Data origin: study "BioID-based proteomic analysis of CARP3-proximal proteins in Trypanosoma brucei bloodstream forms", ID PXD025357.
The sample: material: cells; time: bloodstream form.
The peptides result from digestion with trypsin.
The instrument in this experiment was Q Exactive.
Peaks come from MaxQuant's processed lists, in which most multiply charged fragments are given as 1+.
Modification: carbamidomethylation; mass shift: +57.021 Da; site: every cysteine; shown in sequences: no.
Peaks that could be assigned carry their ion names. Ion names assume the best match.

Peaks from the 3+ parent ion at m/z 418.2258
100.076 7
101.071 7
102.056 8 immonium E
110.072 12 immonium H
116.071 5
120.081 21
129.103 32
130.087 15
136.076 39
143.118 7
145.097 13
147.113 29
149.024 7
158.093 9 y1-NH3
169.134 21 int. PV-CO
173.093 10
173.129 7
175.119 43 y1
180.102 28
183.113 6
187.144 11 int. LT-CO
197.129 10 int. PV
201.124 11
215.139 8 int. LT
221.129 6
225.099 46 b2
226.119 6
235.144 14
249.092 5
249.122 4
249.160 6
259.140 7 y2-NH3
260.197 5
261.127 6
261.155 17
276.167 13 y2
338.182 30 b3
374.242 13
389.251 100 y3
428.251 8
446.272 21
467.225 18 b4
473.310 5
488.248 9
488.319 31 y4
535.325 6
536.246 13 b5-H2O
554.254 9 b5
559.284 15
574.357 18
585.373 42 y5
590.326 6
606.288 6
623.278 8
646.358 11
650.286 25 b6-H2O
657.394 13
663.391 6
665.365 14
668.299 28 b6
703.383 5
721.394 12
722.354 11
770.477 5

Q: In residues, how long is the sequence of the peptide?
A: 11 residues long.

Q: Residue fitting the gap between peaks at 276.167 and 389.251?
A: The observed gap, 113.084, agrees with the residue mass of leucine or isoleucine (L/I), 113.084.

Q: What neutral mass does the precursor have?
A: M = (m/z − 1.00728) × 3 = 1251.656 Da.

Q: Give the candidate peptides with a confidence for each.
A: SHIESNPVLTR (prob. 0.99)

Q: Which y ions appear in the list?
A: y1, y2, y3, y4 and y5.

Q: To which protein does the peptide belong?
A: Proteasome regulatory non-ATP-ase subunit 9 (Tb10.61.0600, Q387U2), residues 282 to 292.

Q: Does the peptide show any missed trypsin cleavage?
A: None present.

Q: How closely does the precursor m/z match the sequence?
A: We calculate m/z 418.2263, so the error is -1.3 ppm.